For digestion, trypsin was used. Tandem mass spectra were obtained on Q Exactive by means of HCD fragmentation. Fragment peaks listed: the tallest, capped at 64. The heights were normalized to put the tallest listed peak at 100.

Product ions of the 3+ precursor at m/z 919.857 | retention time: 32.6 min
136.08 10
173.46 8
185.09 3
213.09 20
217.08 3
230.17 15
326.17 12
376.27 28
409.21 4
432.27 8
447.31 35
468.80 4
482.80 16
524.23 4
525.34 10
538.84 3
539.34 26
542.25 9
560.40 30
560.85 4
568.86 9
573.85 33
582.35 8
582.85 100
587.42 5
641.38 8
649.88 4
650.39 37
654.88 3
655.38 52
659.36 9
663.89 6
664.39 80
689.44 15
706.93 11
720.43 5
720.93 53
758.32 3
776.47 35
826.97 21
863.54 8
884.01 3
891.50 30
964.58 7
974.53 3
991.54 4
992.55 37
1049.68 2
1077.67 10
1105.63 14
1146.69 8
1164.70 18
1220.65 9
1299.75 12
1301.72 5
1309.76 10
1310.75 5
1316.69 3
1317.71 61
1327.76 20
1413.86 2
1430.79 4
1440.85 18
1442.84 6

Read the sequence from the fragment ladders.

Precursor record: m/z 919.857 | charge 3+ | neutral mass 2756.549 Da.

y ions: C-terminus first, starting mass water plus a proton (19.018):
y1 376.27: +357.25 = K(+229.16)
y2 447.31: +71.04 = A
y3 560.40: +113.09 = L/I
y4 689.44: +129.04 = E
y5 776.47: +87.03 = S
y6 891.50: +115.03 = D
y7 992.55: +101.05 = T
y8 1105.63: +113.08 = L/I
y9 1220.65: +115.02 = D
y10 1317.71: +97.06 = P
y11 1430.79: +113.08 = L/I
Gap from the last y ion to MH+: 1326.77 = an unresolved gap

Reading the b ions from the N-terminus, with a proton (1.007) as the start:
b1 587.42: +586.41 = K(+229.16) with the terminal +229.16
b3 863.54: +276.12 = maybe E + F; order not shown
b4 964.58: +101.04 = T
b5 1077.67: +113.09 = L/I
b6 1164.70: +87.03 = S
b7 1327.76: +163.06 = Y
b8 1440.85: +113.09 = L/I

Combined: [TMT6plex]-K[TMT6plex][276.12 Da]TLSYLPDLTDSELAK[TMT6plex]. These steps give only the mass of each gap. Any L could be I.

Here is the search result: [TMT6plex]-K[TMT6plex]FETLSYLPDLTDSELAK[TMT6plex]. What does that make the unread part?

276.12: FE, 276.111 by calculation
Calculated mass 2756.546 Da; observed 2756.549 Da.

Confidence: high
Ion assignments: Y immonium (136.08) | int. PD-28 (185.09) | int. PD (213.09) | int. TD (217.08) | whole tag (230.17) | int. LPD (326.17) | y1 (376.27) | b3^2 (432.27) | y2 (447.31) | b4^2 (482.80) | b5^2 (539.34) | int. PDLTD (542.25) | y3 (560.40) | b6-18^2 (573.85) | b6^2 (582.85) | b1 (587.42) | b7-18^2 (655.38) | y10^2 (659.36) | b7^2 (664.39) | y4 (689.44) | b8^2 (720.93) | y5 (776.47) | b10^2 (826.97) | b3 (863.54) | y6 (891.50) | b4 (964.58) | y7-18 (974.53) | b13^2 (991.54) | y7 (992.55) | a5 (1049.68) | b5 (1077.67) | y8 (1105.63) | b6-18 (1146.69) | b6 (1164.70) | y9 (1220.65) | b7-18 (1309.76) | b7-17 (1310.75) | y10 (1317.71) | b7 (1327.76) | y11 (1430.79) | b8 (1440.85)